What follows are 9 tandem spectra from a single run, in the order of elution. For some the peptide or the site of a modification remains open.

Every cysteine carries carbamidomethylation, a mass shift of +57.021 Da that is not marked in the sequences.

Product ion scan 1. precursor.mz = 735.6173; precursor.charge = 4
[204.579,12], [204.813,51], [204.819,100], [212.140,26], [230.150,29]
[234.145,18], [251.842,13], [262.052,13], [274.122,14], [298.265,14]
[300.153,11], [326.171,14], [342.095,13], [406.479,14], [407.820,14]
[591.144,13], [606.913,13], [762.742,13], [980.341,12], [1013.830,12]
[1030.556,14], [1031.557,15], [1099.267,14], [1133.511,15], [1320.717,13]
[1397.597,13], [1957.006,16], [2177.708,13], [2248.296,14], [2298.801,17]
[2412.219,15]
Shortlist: no reliable match

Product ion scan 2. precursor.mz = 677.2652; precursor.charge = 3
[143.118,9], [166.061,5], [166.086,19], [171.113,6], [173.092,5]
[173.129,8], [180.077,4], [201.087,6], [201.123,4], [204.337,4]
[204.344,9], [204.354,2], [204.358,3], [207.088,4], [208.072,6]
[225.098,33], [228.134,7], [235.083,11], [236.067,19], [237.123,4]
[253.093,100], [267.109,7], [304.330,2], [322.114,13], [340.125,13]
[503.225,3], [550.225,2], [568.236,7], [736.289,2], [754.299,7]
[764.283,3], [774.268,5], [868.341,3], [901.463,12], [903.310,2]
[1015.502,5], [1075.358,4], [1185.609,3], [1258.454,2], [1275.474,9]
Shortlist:
1. DHSIDGEHNDEYDHEAF | 0.90
Labelled peaks:
166.086: y1
237.123: y2
503.225: y4
253.093: b2
340.125: b3
568.236: b5
754.299: b7
764.283: b13++
235.083: b2-H2O
322.114: b3-H2O
550.225: b5-H2O
736.289: b7-H2O
225.098: a2
173.092: internal EA-CO
173.129: internal SI-CO
201.087: internal EA
201.123: internal SI
267.109: internal EH

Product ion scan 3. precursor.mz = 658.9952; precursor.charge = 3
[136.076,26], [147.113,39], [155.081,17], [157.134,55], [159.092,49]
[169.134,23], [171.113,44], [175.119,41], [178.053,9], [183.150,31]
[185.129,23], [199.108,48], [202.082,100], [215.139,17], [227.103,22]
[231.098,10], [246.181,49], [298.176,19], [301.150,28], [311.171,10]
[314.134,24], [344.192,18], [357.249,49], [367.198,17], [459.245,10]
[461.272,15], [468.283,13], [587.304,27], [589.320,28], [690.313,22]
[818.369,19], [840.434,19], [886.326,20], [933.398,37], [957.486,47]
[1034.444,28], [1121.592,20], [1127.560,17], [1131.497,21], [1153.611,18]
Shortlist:
1. KTEVEIM(ox)WTNQHGTGVK selected as M+1 | 0.65
2. anything else | 0.35
Labelled peaks:
147.113: y1
246.181: y2
461.272: y5
840.434: y8
1127.560: y10
587.304: b5
159.092: W immonium

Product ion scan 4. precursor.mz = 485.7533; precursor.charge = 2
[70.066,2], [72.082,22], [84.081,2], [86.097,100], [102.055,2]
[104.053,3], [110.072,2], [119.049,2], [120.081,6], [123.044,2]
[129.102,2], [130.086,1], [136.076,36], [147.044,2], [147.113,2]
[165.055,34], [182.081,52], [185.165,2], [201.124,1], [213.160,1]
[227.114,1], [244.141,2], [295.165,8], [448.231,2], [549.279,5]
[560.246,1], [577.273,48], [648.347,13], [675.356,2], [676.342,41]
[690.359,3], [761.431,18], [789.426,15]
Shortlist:
1. SRGFEVLY | 0.99
Labelled peaks:
182.081: y1
295.165: y2
244.141: b2
448.231: b4
577.273: b5
676.342: b6
789.426: b7
227.114: b2-NH3
560.246: b5-NH3
549.279: a5
648.347: a6
761.431: a7
185.165: internal VL-CO
213.160: internal VL
72.082: V immonium
86.097: L/I immonium
102.055: E immonium
120.081: F immonium
136.076: Y immonium

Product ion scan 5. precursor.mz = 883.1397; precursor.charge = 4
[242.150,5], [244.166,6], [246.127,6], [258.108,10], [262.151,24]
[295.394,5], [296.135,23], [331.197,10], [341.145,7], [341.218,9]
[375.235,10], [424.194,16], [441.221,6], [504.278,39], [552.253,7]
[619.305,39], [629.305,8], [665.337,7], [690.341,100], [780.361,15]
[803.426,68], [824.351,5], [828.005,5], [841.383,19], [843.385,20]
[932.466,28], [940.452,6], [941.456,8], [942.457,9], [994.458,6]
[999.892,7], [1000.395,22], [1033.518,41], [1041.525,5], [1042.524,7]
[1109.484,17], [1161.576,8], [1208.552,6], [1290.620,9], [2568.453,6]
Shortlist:
1. SAHQQLDVEDVHEM(ox)MDDIQ(deam)EQTELADEISR selected as M+1 | 0.65
2. SAHQQLDVEDVHEM(ox)MDDIQEQTELADEISR selected as M+2 | 0.10
3. SAHQQLDVEDVHEMM(ox)DDIQEQTELADEISR selected as M+2 | 0.10
Labelled peaks (best match):
262.151: y2
375.235: y3
504.278: y4
619.305: y5
690.341: y6
803.426: y7
932.466: y8
1033.518: y9
1161.576: y10
1290.620: y11
296.135: b3
424.194: b4
552.253: b5
665.337: b6
780.361: b7
242.150: internal QL
258.108: internal EQ

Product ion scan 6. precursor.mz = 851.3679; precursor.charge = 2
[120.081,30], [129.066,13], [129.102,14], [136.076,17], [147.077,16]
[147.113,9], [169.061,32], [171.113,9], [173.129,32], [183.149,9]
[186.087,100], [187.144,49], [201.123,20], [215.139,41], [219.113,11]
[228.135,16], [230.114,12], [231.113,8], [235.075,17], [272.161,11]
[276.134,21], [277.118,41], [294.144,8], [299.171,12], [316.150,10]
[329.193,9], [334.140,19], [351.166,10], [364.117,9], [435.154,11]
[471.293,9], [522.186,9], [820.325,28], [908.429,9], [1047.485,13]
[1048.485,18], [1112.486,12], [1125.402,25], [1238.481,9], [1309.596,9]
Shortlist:
1. M(ox)SEASSDQASDLIGQF | 0.99
Labelled peaks:
294.144: y2
351.166: y3
235.075: b2
364.117: b3
435.154: b4
522.186: b5
1125.402: b11
1238.481: b12
276.134: y2-H2O
277.118: y2-NH3
334.140: y3-NH3
299.171: internal IGQ
316.150: internal SDL
120.081: F immonium

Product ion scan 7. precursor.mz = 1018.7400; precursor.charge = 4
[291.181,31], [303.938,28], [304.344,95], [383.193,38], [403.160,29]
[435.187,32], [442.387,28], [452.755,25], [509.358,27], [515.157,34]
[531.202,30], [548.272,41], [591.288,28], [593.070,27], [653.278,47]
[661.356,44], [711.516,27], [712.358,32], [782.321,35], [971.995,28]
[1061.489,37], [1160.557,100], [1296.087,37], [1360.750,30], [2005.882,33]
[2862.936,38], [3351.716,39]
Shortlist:
1. AITDFIDGGGNVLVATSSSIGDPIRELGSECGVEFDDEK selected as M+2 | 0.60
2. anything else | 0.40
Labelled peaks:
653.278: y5
782.321: y6
548.272: b5
661.356: b6
1061.489: b11
1160.557: b12
383.193: b4-H2O

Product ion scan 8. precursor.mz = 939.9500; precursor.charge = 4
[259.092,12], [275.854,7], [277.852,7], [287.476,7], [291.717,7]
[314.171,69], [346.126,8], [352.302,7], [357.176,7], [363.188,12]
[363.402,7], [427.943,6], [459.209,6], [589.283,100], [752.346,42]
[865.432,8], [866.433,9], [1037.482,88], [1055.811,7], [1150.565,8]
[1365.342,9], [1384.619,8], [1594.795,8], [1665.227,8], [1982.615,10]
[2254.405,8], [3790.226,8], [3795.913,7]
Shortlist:
1. DVVVDETLQDIDKDGDGAVSLEEYLGDLYPESEK selected as M+1 | 0.60
2. anything else | 0.40
Labelled peaks:
363.188: y3
589.283: y5
752.346: y6
865.432: y7
1037.482: y9
1150.565: y10
314.171: b3
259.092: internal EE
346.126: internal DET
357.176: internal LQD
459.209: internal DETL
866.433: y7 iso1

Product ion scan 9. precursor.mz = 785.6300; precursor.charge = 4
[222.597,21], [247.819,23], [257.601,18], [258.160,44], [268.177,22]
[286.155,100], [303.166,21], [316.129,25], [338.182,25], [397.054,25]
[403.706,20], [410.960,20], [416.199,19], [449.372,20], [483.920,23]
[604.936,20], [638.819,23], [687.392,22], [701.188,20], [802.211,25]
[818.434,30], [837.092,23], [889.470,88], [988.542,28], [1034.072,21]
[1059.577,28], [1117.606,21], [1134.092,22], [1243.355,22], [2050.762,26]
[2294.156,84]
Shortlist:
1. VWELADIDKDGMLDSDEFAVAMHLVYR selected as M+1 | 0.90
Labelled peaks:
338.182: y2
687.392: y5
818.434: y6
889.470: y7
988.542: y8
1059.577: y9
286.155: b2
258.160: a2

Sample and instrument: Proteins were cut into peptides with trypsin. The instrument used was Q Exactive.